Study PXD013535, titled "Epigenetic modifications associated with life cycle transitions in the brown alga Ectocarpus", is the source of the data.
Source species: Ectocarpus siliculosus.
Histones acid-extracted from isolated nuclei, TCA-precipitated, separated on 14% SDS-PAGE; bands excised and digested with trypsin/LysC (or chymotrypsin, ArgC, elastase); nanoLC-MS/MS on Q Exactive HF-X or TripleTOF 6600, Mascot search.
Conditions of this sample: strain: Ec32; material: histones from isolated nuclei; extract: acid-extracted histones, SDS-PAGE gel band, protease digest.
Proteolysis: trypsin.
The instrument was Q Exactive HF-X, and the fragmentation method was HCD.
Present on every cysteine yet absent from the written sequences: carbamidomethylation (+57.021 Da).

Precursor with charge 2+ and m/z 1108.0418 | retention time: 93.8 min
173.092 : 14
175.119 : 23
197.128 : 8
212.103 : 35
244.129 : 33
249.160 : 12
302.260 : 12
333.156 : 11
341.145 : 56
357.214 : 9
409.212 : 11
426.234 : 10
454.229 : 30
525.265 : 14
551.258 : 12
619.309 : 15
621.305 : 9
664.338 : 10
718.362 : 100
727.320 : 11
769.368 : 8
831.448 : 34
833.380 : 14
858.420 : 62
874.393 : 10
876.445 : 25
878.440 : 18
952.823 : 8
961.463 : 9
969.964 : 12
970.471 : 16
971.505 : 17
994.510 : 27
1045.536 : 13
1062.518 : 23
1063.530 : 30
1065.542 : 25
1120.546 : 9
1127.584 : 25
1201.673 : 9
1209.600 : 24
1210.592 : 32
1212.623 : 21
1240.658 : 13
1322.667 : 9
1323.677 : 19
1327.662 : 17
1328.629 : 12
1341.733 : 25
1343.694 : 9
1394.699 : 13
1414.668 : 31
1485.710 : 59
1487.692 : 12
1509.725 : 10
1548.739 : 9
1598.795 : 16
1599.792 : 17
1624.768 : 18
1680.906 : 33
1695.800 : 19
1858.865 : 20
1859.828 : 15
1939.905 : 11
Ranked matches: {"LYPNEIASDFAYLPFGGGQR": "99%"}
Mods: none | Formula: C103H147N25O30 | Precursor mass error: -2.5 ppm | Bond coverage: 12 of 19 | Neutral mass: 2214.069 Da
Peak annotations:
- y_1, 175.119
- a_2, 249.160
- int. PNE, 341.145
- int. PNEI, 454.229
- int. PNEIA, 525.265
- y_6, 621.305
- y_12 2+, 664.338
- y_7, 718.362
- y_8, 831.448
- y_18-NH3 2+, 961.463
- y_18 2+, 969.964
- y_18 2+ isotope, 970.471
- y_9, 994.510
- y_10, 1065.542
- y_11, 1212.623
- y_12, 1327.662
- y_13, 1414.668
- y_14, 1485.710
- y_15, 1598.795
- y_15 isotope, 1599.792